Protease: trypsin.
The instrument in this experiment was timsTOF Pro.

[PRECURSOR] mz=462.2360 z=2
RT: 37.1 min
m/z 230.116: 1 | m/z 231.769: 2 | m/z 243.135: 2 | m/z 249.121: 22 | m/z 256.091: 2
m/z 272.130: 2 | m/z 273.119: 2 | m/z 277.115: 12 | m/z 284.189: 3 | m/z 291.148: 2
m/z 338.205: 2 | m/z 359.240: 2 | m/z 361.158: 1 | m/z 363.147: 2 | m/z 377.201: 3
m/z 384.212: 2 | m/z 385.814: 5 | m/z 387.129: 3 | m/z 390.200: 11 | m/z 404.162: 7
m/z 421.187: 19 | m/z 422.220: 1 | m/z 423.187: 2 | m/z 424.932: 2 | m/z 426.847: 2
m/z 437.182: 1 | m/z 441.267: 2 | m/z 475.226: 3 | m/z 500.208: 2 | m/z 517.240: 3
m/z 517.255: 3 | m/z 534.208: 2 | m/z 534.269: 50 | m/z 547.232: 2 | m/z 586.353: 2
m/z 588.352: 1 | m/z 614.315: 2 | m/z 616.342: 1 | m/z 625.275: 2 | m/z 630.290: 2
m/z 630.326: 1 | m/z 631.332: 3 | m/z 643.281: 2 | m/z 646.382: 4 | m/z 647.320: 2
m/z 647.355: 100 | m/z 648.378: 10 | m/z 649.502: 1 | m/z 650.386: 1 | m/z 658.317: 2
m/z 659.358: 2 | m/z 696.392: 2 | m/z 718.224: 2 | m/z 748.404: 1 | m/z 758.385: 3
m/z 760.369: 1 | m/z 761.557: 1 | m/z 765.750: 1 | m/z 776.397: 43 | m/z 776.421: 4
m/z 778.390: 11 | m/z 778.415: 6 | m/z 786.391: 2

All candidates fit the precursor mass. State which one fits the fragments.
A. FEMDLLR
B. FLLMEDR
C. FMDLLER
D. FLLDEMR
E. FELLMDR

Option E. Ion matches (b and y): 3 for A, 1 for B, 1 for C, 1 for D and 6 for E.

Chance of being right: 0.99
Peaks accounted for: 647.355 = y5+, 534.269 = y4+, 776.397 = y6+, 249.121 = a2+, 421.187 = y3+, 277.115 = b2+, 390.200 = b3+, 404.162 = y3-NH3+, 758.385 = y6-H2O+, 517.240 = y4-NH3+, 273.119 = y2-NH3+, 243.135 = int EL, 630.326 = y5-NH3+